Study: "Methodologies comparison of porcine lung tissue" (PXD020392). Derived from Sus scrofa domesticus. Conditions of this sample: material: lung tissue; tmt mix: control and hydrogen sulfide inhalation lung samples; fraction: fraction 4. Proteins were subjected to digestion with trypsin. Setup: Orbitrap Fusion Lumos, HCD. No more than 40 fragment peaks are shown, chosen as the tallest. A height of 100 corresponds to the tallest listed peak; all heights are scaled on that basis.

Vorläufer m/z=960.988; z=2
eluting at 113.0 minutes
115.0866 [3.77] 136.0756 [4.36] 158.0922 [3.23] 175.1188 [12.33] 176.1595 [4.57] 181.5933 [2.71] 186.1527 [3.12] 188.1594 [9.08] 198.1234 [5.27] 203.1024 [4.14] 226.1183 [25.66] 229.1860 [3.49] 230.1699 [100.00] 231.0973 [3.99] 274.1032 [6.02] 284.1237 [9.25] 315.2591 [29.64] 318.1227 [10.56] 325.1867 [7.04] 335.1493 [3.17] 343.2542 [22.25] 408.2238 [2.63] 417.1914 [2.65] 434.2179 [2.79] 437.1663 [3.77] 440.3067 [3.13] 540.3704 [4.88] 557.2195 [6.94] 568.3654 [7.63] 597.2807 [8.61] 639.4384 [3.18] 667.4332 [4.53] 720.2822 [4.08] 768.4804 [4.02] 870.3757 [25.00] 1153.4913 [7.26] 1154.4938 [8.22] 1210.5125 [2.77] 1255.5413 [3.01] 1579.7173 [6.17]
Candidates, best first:
* (tmt)-LPQVTPADSGEYVC(cam)R - 0.99
Modified residues: a TMT 6/10/11-plex tag on the N-terminus and carbamidomethylation on C14; Formula: C80[13C]4H134N21[15N]O27S; Theoretical neutral mass: 1919.9614 Da; Intensity explained: 86%; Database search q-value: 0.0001
Peak assignments:
175.1188 y1
335.1493 y2
434.2179 y3
597.2807 y4
870.3757 y7
1153.4913 y10
343.2542 b1
440.3067 b2
568.3654 b3
667.4332 b4
768.4804 b5
158.0922 y1-17
318.1227 y2-17
417.1914 y3-17
315.2591 a1
540.3704 a3
639.4384 a4
198.1234 int(PQ-28)
226.1183 int(PQ)
274.1032 int(ADS)
284.1237 int(PAD)
325.1867 int(PQV)
437.1663 int(SGEY)
557.2195 int(PADSGE)
136.0756 imm. Y
230.1699 cleaved tag
1154.4938 y10 iso1